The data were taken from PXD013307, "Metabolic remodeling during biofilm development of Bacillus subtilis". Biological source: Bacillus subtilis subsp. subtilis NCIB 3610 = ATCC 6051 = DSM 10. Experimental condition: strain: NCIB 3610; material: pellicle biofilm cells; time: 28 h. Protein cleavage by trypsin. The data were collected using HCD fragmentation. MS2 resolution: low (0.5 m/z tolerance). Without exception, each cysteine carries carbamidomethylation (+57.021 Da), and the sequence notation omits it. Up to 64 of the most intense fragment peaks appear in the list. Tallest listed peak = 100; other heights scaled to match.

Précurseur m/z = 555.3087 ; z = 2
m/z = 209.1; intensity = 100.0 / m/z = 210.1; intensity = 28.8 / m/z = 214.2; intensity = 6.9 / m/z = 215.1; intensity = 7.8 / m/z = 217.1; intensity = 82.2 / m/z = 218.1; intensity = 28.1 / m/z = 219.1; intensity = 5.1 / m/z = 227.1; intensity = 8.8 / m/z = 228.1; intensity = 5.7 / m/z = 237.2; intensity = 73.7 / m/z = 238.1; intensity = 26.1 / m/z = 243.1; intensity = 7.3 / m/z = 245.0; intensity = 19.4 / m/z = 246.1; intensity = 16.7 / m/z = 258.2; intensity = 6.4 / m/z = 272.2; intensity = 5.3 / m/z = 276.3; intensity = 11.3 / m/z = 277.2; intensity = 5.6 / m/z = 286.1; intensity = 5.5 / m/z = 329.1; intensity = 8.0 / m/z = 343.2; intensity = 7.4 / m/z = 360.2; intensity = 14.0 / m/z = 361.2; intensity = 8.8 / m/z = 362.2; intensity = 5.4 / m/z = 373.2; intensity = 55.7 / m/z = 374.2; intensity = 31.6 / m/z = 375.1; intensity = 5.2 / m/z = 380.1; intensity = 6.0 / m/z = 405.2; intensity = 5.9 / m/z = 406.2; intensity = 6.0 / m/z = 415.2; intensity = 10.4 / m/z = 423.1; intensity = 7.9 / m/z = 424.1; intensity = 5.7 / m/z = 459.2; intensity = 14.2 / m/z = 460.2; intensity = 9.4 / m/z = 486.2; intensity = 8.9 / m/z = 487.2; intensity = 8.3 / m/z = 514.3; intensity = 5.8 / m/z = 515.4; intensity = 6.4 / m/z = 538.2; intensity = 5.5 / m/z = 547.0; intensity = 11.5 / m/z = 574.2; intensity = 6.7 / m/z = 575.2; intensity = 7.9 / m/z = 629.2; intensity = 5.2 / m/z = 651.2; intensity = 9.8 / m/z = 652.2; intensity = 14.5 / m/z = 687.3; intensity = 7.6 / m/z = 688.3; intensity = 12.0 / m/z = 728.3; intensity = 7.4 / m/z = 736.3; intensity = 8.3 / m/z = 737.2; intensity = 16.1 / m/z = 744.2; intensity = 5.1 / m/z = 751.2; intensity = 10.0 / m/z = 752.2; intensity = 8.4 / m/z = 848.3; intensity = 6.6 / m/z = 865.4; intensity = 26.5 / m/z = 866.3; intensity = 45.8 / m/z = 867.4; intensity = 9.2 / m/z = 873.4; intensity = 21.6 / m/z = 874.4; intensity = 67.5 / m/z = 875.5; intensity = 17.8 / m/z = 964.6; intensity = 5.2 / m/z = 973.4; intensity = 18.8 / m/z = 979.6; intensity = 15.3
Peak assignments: a2 at 209.1; b2 at 237.2; y7 at 873.4; y2 at 246.1; y4 at 459.2; y3 at 360.2; b5 at 651.2; b3 at 423.1; y6 at 687.3; y3-NH3 at 343.2; y5 at 574.2; b3-H2O at 405.2
Putative IDs:
* HVWIDVNVK 0.99
Elemental formula: C52H80N14O13
Theoretical neutral mass: 1108.6029 Da
Explained intensity: 27%
Cleavages seen: 6 of 8
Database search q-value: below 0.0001
Source protein: Putative L,D-transpeptidase YciB (yciB, C0SP99)
Residues: 67-75
Species: Bacillus subtilis
Neutral mass: 1108.603 Da
Order not shown by the fragments: H1-V2, V8-K9